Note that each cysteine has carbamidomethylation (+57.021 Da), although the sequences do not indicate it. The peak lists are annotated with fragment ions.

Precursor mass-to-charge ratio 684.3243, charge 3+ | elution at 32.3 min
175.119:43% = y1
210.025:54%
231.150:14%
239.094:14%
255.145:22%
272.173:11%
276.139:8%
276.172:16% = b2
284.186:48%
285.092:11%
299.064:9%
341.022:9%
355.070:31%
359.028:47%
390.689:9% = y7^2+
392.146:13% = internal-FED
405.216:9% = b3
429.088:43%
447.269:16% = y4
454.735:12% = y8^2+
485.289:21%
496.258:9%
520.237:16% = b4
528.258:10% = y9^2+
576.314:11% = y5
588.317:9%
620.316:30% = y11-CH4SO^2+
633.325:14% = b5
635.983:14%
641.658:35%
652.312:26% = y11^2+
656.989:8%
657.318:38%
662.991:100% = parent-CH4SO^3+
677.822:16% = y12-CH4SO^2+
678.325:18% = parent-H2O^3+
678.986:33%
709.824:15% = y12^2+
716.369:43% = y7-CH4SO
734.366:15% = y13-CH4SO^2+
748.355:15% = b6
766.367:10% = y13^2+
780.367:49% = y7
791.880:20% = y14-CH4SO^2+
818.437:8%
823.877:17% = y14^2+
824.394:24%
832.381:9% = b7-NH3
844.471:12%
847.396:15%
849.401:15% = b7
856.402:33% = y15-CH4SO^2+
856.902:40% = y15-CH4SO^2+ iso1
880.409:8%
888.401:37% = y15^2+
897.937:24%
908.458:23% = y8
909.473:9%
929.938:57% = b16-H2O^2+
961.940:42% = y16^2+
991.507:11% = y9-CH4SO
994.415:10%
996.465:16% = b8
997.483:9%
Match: KFEDIDTFM[+15.9949]KGM[+15.9949]ESGKR 99%
PTMs: oxidation on M9 and oxidation on M12; Chemical formula: C87H139N23O30S2; Calculated mass: 2049.9500 Da; Intensity explained: 58%; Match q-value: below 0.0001; Protein match: Uncharacterized protein (Esi_0003_0221, D7FW46); Neutral mass: 2049.951 Da; Stretches of unproven order: G11-M12, S14-K16

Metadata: The sample was prepared from Ectocarpus siliculosus. The sample: strain: Ec32; material: histones from isolated nuclei; extract: acid-extracted histones, SDS-PAGE gel band, protease digest. Digestion enzyme: trypsin. Spectra were recorded on Q Exactive HF-X using HCD fragmentation.